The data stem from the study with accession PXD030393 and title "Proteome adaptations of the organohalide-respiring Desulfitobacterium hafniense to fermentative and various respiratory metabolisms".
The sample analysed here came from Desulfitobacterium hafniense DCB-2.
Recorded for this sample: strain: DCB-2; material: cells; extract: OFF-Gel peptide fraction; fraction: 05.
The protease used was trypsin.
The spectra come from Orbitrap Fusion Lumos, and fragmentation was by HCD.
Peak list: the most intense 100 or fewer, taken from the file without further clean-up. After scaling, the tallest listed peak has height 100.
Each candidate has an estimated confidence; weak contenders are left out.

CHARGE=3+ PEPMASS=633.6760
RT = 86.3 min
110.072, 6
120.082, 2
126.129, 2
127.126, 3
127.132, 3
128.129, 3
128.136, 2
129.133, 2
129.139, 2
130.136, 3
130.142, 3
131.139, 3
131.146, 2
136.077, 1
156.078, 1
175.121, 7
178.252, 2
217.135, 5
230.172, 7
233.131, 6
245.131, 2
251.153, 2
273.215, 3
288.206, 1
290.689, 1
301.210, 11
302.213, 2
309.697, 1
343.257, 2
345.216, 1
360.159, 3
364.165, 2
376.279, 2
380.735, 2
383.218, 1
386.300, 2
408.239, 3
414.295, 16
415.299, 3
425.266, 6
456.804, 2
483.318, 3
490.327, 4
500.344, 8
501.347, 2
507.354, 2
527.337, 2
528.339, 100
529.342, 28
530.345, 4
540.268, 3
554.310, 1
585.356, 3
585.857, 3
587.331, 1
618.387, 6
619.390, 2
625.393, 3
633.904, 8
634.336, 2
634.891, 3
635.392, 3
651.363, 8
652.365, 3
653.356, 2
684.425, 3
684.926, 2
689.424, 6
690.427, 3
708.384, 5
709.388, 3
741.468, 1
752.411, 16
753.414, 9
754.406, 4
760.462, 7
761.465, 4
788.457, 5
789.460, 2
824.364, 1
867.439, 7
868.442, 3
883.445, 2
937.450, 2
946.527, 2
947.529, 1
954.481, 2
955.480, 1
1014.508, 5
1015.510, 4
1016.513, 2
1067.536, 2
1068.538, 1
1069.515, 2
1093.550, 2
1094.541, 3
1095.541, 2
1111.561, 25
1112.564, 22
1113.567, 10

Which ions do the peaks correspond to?
175.12 y1 +R; 288.21 y2 +L; 425.27 y3 +H; 554.31 y4 +E; 651.36 y5 +P; 752.41 y6 +T; 867.44 y7 +D; 1014.51 y8 +F; 1111.56 y9 +P; 301.21 b1 +[TMT6plex]-A; 414.30 b2 +L; 528.34 b3 +N; 625.39 b4 +P; 788.46 b5 +Y; 408.24 y3-NH3; 1093.55 y9-H2O; 1094.54 y9-NH3; 273.22 a1; 386.30 a2; 500.34 a3; 760.46 a5; 217.14 int. PF-CO; 245.13 int. PF; 251.15 int. HL; 360.16 int. PFD; 364.17 int. PEH; 110.07 immonium H; 120.08 immonium F; 136.08 immonium Y; 230.17 cleaved tag; 126.13 tag reporter; 127.13 tag reporter; 127.13 tag reporter; 128.13 tag reporter; 128.14 tag reporter; 129.13 tag reporter; 129.14 tag reporter; 130.14 tag reporter; 130.14 tag reporter; 131.14 tag reporter; 131.15 tag reporter; 302.21 b1 13C; 415.30 b2 13C; 501.35 a3 13C; 529.34 b3 13C; 530.35 b3 13C2; 652.37 y5 13C; 753.41 y6 13C; 761.47 a5 13C; 789.46 b5 13C; 868.44 y7 13C; 1015.51 y8 13C; 1016.51 y8 13C2; 1095.54 y9-NH3 13C; 1112.56 y9 13C; 1113.57 y9 13C2

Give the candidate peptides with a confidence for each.
[TMT6plex]-ALNPYPFDTPEHLR (confidence 99%)